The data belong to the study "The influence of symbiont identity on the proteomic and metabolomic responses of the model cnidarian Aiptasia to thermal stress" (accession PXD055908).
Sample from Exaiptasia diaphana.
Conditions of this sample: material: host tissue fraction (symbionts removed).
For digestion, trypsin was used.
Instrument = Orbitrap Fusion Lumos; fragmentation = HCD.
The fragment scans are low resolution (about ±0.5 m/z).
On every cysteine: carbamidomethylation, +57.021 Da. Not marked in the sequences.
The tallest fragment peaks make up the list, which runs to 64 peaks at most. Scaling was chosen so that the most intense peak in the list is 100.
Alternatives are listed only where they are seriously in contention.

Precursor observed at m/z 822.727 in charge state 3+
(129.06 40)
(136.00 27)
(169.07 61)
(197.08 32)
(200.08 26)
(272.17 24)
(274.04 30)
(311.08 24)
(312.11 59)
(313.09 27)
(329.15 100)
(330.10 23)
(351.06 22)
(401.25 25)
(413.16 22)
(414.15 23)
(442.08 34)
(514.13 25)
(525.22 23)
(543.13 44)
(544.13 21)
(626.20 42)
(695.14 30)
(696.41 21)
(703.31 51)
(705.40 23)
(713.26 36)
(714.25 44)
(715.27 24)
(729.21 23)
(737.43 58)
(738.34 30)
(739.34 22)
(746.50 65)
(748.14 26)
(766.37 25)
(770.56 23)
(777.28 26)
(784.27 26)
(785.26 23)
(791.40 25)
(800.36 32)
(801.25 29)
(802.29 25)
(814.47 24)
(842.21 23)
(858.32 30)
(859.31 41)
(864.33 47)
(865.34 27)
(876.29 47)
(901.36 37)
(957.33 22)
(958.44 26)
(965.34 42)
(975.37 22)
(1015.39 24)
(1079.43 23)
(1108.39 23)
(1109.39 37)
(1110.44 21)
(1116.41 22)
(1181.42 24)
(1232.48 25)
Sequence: no reliable match
Neutral mass: 2465.159 Da